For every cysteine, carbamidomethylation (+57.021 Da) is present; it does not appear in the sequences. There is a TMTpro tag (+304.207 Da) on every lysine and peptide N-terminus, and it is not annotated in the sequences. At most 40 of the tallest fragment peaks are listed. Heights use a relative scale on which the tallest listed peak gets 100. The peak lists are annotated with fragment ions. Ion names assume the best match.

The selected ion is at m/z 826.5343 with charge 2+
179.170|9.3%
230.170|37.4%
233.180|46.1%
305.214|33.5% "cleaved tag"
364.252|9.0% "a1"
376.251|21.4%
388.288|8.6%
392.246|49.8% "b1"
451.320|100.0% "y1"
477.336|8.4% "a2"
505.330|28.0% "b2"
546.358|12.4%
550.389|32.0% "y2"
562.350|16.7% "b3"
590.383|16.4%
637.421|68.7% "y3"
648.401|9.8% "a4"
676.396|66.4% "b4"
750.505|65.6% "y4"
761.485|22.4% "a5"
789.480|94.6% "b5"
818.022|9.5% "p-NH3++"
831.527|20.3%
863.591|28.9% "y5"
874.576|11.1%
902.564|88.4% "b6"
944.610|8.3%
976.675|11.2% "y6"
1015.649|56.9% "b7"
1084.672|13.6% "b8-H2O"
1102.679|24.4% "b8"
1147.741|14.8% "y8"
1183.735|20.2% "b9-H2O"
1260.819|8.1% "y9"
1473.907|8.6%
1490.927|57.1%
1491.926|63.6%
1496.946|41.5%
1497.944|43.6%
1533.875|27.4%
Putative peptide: SLGNLILSVK
Confidence: high, 99%
Modifications: only the fixed ones
Elemental formula: C63[13C]14H136N14[15N]4O20
Theoretical neutral mass: 1651.0529 Da
Mass error: +0.7 ppm
Backbone bonds with an ion: 9 of 9
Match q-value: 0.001
Organism: Homo sapiens
Termini: one end was not made by the enzyme

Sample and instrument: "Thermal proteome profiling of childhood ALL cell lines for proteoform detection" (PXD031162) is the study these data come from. In terms of species, the sample is from Homo sapiens. Conditions of this sample: material: cells; health: childhood B cell precursor acute lymphoblastic leukemia; extract: soluble protein after heat treatment; fraction: 56. Cleavage enzyme: trypsin. The measurements used Q Exactive HF as the mass spectrometer and HCD for fragmentation.